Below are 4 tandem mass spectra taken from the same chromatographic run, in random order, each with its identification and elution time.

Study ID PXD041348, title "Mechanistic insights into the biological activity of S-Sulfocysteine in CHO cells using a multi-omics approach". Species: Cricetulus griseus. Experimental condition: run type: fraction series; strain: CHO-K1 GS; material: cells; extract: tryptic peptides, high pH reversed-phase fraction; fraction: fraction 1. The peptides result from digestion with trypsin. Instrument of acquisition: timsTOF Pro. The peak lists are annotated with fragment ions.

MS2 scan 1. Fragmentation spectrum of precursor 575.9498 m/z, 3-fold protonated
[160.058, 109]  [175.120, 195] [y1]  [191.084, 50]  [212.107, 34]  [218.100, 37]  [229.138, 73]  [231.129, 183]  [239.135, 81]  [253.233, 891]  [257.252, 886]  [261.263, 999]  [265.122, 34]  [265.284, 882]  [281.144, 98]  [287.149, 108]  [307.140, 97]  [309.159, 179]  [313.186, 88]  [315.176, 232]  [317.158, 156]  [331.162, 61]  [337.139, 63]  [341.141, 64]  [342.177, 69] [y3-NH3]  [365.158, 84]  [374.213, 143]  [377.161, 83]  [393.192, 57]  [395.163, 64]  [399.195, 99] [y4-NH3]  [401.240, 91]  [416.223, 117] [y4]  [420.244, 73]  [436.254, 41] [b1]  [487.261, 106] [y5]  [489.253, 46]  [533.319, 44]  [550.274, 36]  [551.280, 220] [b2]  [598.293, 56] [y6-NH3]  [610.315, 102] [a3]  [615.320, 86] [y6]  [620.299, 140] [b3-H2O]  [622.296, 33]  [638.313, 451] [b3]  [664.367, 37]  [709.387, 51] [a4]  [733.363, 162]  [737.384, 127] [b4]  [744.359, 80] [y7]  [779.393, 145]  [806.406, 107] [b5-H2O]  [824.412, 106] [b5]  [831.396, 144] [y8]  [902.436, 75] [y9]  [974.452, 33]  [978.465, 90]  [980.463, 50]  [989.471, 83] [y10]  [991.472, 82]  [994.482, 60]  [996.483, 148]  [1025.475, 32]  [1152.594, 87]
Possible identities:
1. [TMTpro]-MDSVSASEQAGPSR, 0.99
Probably mixed in: [TMTpro]-DIMDAQR [z=2] - y3 (374.213) | b3 (664.367) | y6 (733.363) | b4 (779.393)
RT: 61.8 min

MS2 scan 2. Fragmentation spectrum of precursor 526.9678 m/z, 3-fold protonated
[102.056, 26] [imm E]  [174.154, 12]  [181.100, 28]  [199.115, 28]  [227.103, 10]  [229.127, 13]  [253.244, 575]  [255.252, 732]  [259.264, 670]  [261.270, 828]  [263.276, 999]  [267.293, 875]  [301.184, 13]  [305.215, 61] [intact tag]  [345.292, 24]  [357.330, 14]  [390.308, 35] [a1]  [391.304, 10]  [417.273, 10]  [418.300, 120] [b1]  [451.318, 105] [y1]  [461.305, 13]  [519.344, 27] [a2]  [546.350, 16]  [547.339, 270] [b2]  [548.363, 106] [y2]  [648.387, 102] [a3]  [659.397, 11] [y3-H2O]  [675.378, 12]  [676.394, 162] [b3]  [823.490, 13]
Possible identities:
1. [TMTpro]-LEEPEEPK[TMTpro], 0.95
RT: 79.7 min

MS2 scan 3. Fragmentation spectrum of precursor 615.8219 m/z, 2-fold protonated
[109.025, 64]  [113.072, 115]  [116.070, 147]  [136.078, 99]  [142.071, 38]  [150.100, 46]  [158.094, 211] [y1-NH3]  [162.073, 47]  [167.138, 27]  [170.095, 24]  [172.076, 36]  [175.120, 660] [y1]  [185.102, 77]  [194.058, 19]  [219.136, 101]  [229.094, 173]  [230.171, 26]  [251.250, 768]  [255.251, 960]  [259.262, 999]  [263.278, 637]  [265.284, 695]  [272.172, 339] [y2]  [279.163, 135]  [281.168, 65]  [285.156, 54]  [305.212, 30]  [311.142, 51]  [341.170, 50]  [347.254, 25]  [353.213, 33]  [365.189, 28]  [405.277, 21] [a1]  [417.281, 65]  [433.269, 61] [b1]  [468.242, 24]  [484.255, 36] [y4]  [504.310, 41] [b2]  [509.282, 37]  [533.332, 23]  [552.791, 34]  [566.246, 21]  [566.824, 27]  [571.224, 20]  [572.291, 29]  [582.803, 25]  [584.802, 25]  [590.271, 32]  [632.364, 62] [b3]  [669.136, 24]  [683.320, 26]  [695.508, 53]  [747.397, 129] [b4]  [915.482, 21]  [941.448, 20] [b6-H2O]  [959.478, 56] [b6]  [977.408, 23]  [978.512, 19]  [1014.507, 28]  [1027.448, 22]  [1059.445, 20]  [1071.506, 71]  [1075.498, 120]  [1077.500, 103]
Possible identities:
1. [TMTpro]-QAQDPDPR, 0.98
RT: 30.3 min

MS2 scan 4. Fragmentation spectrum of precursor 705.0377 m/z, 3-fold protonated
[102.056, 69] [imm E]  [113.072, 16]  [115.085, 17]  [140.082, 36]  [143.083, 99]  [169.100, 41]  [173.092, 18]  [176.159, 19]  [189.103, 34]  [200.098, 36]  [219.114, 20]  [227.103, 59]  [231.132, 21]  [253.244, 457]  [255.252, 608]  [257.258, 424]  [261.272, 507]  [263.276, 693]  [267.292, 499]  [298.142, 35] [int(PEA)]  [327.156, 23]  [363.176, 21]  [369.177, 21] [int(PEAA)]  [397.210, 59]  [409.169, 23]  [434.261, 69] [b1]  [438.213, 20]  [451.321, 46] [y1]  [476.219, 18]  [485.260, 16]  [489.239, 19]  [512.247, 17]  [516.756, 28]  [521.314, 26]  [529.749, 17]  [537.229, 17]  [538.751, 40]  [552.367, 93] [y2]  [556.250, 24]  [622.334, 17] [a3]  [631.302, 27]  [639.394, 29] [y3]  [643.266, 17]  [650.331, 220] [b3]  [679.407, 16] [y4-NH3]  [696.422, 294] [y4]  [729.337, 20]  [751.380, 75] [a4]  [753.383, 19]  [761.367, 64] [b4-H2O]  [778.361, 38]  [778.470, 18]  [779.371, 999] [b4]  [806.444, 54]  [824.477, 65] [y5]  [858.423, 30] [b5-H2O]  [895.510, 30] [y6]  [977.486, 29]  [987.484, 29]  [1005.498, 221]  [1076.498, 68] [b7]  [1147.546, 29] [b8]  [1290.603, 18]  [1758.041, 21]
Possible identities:
1. [TMTpro]-ESEEPEAAAAQGSTK[TMTpro], 0.99
RT: 63.8 min